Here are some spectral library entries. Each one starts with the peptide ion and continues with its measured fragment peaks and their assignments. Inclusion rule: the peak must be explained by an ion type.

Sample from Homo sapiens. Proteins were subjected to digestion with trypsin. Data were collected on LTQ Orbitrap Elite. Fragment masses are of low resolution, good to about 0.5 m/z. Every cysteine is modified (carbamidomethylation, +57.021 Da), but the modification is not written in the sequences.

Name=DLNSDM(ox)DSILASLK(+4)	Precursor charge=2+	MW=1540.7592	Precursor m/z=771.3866
343.21 | 7 "b3"
351.25 | 29 "y3"
422.35 | 34 "y4"
535.41 | 37 "y5"
648.65 | 75 "y6"
657.43 | 100 "y12(2+)"
735.61 | 18 "y7"
762.42 | 19 "precursor-H2O(2+)"
807.36 | 8 "b7"
850.56 | 24 "y8"
851.57 | 7 "y8+i"
989.57 | 12 "b9-H2O"
997.66 | 30 "y9"
998.69 | 12 "y9+i"
1007.59 | 19 "b9"
1102.58 | 9 "b10-H2O"
1103.57 | 9 "b10-NH3"
1112.72 | 35 "y10"
1113.88 | 11 "y10+i"
1120.53 | 19 "b10"
1121.64 | 9 "b10+i"
1174.61 | 13 "b11-NH3"
1181.61 | 7 "y11-H2O"
1191.60 | 29 "b11"
1192.67 | 14 "b11+i"
1199.73 | 49 "y11"
1200.71 | 13 "y11+i"
1278.74 | 8 "b12"
1295.73 | 7 "y12-H2O"
1313.68 | 13 "y12"
1373.59 | 7 "b13-H2O"
Reliability: secure, 99%

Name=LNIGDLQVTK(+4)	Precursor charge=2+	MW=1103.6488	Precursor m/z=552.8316
211.08 | 6 "b2-NH3"
228.07 | 38 "b2"
252.28 | 5 "y2"
313.20 | 4 "a3"
341.23 | 11 "b3"
351.44 | 7 "y3"
381.16 | 4 "b4-NH3"
439.27 | 11 "y8(2+)"
479.29 | 8 "y4"
543.75 | 100 "precursor-H2O(2+)"
592.41 | 11 "y5"
609.34 | 10 "b6-NH3"
764.45 | 69 "y7"
765.52 | 12 "y7+i"
836.42 | 4 "b8-NH3"
877.53 | 51 "y8"
878.54 | 15 "y8+i"
937.48 | 3 "b9-NH3"
Reliability: secure, 99%

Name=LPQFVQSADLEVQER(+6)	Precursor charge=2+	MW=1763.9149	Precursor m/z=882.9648
438.16 | 11 "y3"
486.30 | 13 "b4"
537.52 | 21 "y4"
557.50 | 11 "a5"
585.30 | 25 "b5"
666.36 | 26 "y5"
685.55 | 8 "a6"
713.47 | 20 "b6"
714.60 | 11 "b6+i"
778.31 | 30 "y13(2+)"
779.51 | 37 "y6"
826.80 | 100 "y14(2+)"
874.32 | 34 "precursor-H2O(2+)"
894.64 | 33 "y7"
965.57 | 33 "y8"
966.56 | 24 "y8+i"
986.71 | 17 "b9"
1052.70 | 81 "y9"
1053.76 | 29 "y9+i"
1163.65 | 28 "y10-NH3"
1164.58 | 15 "y10-NH3+i"
1180.74 | 64 "y10"
1181.74 | 35 "y10+i"
1279.80 | 33 "y11"
1280.76 | 29 "y11+i"
1426.90 | 20 "y12"
1427.82 | 16 "y12+i"
1554.93 | 10 "y13"
Reliability: secure, 99%

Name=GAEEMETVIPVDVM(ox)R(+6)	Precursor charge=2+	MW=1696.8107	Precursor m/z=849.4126
427.22 | 2 "y3"
526.39 | 3 "y9(2+)"
542.28 | 5 "y4"
647.34 | 4 "b6"
721.37 | 6 "y6-NH3"
738.45 | 100 "y6"
739.51 | 10 "y6+i"
829.42 | 38 "b8-H2O"
830.39 | 11 "b8-H2O+i"
942.44 | 28 "b9-H2O"
950.61 | 7 "y8"
960.48 | 45 "b9"
961.57 | 9 "b9+i"
1051.74 | 9 "y9"
1156.59 | 3 "b11"
1180.73 | 5 "y10"
Reliability: probable, 90%
Competing matches: GAEEM(ox)ETVIPVDVMR(+6) [outside chance, 10%]

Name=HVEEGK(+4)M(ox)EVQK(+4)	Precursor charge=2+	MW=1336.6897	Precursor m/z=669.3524
237.23 | 75 "b2"
262.14 | 19 "y2-NH3"
348.17 | 39 "b3-H2O"
495.28 | 20 "b4"
594.68 | 83 "b10(2+)"
600.83 | 65 "y10(2+)"
636.54 | 73 "y5-H2O"
660.26 | 73 "precursor-H2O(2+)"
843.56 | 27 "y7"
960.63 | 48 "b8"
961.56 | 22 "b8+i"
1059.56 | 55 "b9"
1060.68 | 38 "b9+i"
1101.63 | 100 "y9"
1102.78 | 61 "y9+i"
Reliability: secure, 99%